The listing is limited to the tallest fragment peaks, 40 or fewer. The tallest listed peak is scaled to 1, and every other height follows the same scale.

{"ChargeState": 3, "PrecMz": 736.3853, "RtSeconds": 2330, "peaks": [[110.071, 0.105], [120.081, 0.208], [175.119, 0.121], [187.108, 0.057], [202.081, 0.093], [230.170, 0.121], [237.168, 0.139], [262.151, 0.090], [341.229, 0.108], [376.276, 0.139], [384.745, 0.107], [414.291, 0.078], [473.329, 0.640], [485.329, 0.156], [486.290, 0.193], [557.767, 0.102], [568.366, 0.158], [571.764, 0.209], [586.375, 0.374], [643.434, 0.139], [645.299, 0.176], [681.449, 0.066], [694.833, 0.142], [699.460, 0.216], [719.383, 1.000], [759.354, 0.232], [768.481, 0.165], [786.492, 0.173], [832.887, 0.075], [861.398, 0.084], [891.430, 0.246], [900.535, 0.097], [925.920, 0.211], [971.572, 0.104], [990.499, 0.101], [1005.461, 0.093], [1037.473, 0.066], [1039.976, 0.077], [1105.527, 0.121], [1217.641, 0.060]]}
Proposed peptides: {"(tmt)-AIATLSNAMDVGDPSNFVR": 0.99}
Modifications: a TMT 6/10/11-plex tag on the N-terminus
Molecular formula: C92[13C]4H156N25[15N]O31S
Calculated mass: 2206.1255 Da
Error: +3.9 ppm
Explained intensity: 56%
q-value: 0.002
Protein: Threonine synthase (EG352_11445, A0AAD0YW29)
Peaks accounted for: 120.081 F immonium, 175.119 y1, 202.081 int SN, 230.170 intact tag, 414.291 b2, 485.329 b3, 568.366 b4-H2O, 586.375 b4, 645.299 y12-H2O++, 681.449 b5-H2O, 699.460 b5, 719.383 y6, 768.481 b6-H2O, 786.492 b6, 891.430 y8, 900.535 b7, 971.572 b8, 990.499 y9, 1105.527 y10, 1217.641 b10

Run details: Source organism: Chryseobacterium sp. P567. Recorded for this sample: strain: WX1; material: cells; time: 24 h; medium: doxycycline degradation medium. Protease used: trypsin. Spectra were acquired by HCD fragmentation; the instrument was Orbitrap Exploris 480.